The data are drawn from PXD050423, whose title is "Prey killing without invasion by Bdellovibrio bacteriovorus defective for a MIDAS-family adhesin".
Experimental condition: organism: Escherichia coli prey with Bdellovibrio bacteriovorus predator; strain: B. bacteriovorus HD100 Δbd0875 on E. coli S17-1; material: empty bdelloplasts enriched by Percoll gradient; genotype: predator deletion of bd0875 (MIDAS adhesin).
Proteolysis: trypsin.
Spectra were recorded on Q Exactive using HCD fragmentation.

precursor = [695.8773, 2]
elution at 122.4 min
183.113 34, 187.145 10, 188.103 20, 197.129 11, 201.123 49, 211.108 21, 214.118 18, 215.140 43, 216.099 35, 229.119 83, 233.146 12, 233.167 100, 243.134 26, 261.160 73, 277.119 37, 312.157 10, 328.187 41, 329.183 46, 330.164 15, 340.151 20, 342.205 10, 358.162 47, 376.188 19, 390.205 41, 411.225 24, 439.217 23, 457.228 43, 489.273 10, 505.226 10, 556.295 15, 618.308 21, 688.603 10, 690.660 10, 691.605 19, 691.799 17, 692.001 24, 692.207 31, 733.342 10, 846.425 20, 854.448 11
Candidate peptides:
1. LFEVEVEVVNTL (confidence 99%)
PTMs: none | Precursor mass error: +0.6 ppm | Share of listed intensity explained: 49% | Bonds covered: 6 of 11 | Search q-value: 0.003 | Cleavage: one end was not made by the enzyme | Residues whose order the peaks leave open: L1-F2, V6-E7, V8-N10, T11-L12
Interpreted peaks:
mz,ion
233.146,y2
261.160,b2
390.205,b3
489.273,b4
618.308,b5
846.425,b7
215.140,y2-18
329.183,y3-18
330.164,y3-17
233.167,a2
328.187,int(VEV)
340.151,int(EVE-18)
358.162,int(EVE)
376.188,int(FEV)
457.228,int(EVEV)